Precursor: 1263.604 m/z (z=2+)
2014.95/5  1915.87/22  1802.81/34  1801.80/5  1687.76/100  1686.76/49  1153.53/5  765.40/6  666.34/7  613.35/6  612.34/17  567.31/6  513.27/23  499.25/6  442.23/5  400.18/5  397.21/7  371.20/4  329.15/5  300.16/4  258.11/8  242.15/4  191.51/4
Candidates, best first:
1. ALGEAAVIDPGMFTGSEDVSWFAR, 0.90
Modifications: none
Calculated mass: 2525.1897 Da
Explained intensity: 42%
Observed mass: 2525.193 Da
Order not fixed by the main ion series: A1-G3, P10-T14, G15-D18, S20-R24
Peaks accounted for:
2014.95/5[?]  1915.87/22[?]  1802.81/34[?]  1801.80/5[y16]  1687.76/100[?]  1686.76/49[y15]  1153.53/5[y10]  765.40/6[y6]  666.34/7[y5]  613.35/6[?]  612.34/17[b7]  567.31/6[?]  513.27/23[b6]  499.25/6[?]  442.23/5[b5]  400.18/5[?]  397.21/7[?]  371.20/4[b4]  329.15/5[int(GEAA)]  300.16/4[int(LGE)]  258.11/8[int(GEA)]  242.15/4[b3]  191.51/4[?]

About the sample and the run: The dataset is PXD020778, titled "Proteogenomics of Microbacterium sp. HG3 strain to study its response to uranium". Sample organism: Microbacterium sp. Experimental condition: strain: HG3. Digest: trypsin. The instrument used was Q Exactive HF.